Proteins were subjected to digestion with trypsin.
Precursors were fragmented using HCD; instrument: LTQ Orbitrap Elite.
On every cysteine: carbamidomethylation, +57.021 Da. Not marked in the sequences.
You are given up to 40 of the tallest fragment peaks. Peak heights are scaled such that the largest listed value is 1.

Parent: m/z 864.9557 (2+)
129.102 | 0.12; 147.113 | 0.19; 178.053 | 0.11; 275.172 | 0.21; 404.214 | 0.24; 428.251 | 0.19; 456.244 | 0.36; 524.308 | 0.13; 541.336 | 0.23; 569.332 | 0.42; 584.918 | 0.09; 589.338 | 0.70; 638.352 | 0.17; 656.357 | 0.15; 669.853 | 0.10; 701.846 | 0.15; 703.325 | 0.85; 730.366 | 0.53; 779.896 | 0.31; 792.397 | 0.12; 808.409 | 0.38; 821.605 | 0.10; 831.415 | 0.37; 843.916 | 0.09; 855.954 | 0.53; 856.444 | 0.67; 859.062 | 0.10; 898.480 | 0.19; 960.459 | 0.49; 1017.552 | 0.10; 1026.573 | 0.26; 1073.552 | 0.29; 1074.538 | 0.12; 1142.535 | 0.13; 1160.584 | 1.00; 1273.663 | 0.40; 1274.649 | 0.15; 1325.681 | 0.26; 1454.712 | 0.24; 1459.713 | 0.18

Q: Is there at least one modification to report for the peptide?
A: No, none to report.

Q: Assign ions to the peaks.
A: y1 +K = 147.113, y2 +Q = 275.172, y3 +E = 404.214, y6 +PSD = 703.325, y7 +K = 831.415, y8 +E = 960.459, y9 +L = 1073.552, y10 +S = 1160.584, y11 +I = 1273.663, y12²⁺ +E = 701.846, y13 +G = 1459.713, y13²⁺ = 730.366, y14²⁺ +V = 779.896, y15²⁺ +G = 808.409, b5 = 456.244, b6 +I = 569.332, b7 +S = 656.357, b9 +LE = 898.480, b10 +K = 1026.573, b13 +PSD = 1325.681, b14 +E = 1454.712, y1-H2O = 129.102, b7-H2O = 638.352, a5 = 428.251, a6 = 541.336, prec-H2O²⁺ = 855.954, prec-NH3²⁺ = 856.444

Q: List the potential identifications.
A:
1) LGVGEISLEKPSDEQK: 0.99

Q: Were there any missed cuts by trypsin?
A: Missed sites: 0.